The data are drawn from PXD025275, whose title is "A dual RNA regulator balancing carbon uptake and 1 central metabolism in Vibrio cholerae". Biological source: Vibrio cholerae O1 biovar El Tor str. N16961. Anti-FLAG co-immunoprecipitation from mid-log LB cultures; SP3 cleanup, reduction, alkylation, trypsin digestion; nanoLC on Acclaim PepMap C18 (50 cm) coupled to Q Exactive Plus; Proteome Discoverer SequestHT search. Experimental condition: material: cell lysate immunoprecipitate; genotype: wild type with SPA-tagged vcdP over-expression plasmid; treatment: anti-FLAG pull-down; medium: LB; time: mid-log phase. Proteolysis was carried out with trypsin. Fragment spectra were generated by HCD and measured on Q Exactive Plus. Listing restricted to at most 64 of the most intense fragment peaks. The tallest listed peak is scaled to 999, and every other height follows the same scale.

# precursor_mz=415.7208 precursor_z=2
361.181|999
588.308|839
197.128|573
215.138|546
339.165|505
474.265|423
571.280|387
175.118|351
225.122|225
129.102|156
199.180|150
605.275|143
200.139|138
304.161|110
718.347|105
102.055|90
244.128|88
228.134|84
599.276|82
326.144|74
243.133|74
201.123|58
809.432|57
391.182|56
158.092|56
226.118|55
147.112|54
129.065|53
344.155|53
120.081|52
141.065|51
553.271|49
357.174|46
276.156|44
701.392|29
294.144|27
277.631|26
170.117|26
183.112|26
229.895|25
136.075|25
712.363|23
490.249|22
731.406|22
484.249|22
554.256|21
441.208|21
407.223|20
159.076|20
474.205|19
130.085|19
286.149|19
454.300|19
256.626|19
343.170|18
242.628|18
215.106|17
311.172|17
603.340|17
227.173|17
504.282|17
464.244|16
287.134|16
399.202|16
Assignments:
102.055: a1+
158.092: y1-NH3+
175.118: y1+
200.139: int. LN-CO
215.138: a2+
225.122: b2-H2O+
228.134: int. LN
243.133: b2+
286.149: y2-H2O+
287.134: y2-NH3+
304.161: y2+
339.165: b3-H2O+
343.170: y3-H2O+
344.155: y3-NH3+
357.174: b3+
361.181: y3+
474.265: y4+
571.280: y5-NH3+
588.308: y5+
701.392: y6+
Best hit: ELNLGER, near certain, 99%
Mods: none; Mass error: -2.8 ppm; Share of listed intensity explained: 67%; Bond coverage: 6 of 6; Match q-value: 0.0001; Residues whose order the peaks leave open: none